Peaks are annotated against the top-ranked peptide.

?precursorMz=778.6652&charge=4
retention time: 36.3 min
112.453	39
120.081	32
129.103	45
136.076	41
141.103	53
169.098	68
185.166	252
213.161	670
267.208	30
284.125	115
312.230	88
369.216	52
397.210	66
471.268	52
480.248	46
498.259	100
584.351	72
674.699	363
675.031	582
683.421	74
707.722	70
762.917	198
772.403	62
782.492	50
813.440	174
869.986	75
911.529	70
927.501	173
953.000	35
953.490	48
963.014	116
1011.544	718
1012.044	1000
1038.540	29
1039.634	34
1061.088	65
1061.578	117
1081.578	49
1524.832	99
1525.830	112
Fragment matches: 120.081 = imm(F) | 136.076 = imm(Y) | 185.166 = a2+ | 213.161 = b2+ | 1081.578 = y11+
Putative peptide: VLPDRVVFTYQGDGDLAAIGTGEIVHAAAR
Probability correct: 60%
Not ruled out: none of these - 40%
Measured neutral mass: 3110.632 Da

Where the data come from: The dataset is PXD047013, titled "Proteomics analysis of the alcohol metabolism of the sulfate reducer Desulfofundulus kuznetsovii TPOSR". Material from Desulfofundulus sp. TPOSR was analysed. Recorded for this sample: strain: TPOSR (DSM 110707); genome: GCF_011393055.1; material: cells; treatment: lactate (20 mM) as electron donor; time: mid-exponential phase. Cleavage enzyme: trypsin. Fragmentation was carried out by HCD, with Orbitrap Exploris 480 as the instrument.